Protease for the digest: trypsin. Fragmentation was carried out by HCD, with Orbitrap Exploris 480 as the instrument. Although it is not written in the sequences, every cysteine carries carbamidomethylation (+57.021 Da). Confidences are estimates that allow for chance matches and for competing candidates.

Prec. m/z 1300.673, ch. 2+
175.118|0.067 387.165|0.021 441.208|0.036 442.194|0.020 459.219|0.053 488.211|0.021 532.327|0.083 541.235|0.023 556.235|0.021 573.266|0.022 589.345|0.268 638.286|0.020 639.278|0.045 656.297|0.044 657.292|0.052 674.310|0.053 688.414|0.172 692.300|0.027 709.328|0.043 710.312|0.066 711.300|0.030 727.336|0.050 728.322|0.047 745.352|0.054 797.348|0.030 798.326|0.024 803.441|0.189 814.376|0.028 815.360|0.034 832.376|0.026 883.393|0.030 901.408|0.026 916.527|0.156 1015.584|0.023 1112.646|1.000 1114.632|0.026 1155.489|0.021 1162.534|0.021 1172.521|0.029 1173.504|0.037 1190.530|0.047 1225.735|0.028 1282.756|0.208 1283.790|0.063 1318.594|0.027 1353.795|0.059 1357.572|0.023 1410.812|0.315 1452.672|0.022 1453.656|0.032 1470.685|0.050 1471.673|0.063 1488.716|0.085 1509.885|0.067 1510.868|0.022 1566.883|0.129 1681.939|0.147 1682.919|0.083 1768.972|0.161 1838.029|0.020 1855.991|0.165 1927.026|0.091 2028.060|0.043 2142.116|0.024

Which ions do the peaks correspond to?
y1 +R 175.118; y4 +PFI 532.327; y5 +G 589.345; y6 +V 688.414; y7 +D 803.441; y8 +I 916.527; y9 +V 1015.584; y10 +P 1112.646; y11 +I 1225.735; y12 +G 1282.756; y13 +A 1353.795; y14 +G 1410.812; y15 +V 1509.885; y16 +G 1566.883; y17 +N[Deamidated] 1681.939; y18 +S 1768.972; y19 +S 1855.991; y20 +A 1927.026; y21 +T 2028.060; y22 +N 2142.116; b5 459.219; b6 +N 573.266; b7 +T 674.310; b8 +A 745.352; b9 +S 832.376; b13 1190.530; b15 +GA 1318.594; b17 +GI 1488.716; b5-H2O 441.208; b5-NH3 442.194; b6-NH3 556.235; b7-H2O 656.297; b7-NH3 657.292; b8-H2O 727.336; b8-NH3 728.322; b9-H2O 814.376; b9-NH3 815.360; b10-H2O 901.408; b13-H2O 1172.521; b13-NH3 1173.504; b16-H2O 1357.572; b17-H2O 1470.685; b17-NH3 1471.673; a13 1162.534; int SNAN 387.165

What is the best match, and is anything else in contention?
- SVSNANTASSN[Deamidated]GVGAGIPVIDVGPFIR, 0.99

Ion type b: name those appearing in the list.
b5, b6, b7, b8, b9, b13, b15 and b17.

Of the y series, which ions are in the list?
y1, y4, y5, y6, y7, y8, y9, y10, y11, y12, y13, y14, y15, y16, y17, y18, y19, y20, y21 and y22.

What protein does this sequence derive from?
2-oxoglutarate-dependent ethylene/succinate-forming enzyme (pRL120173, Q1M4T5, Rhizobium johnstonii), residues 2 to 28; it is shared, with other genes numbering 1.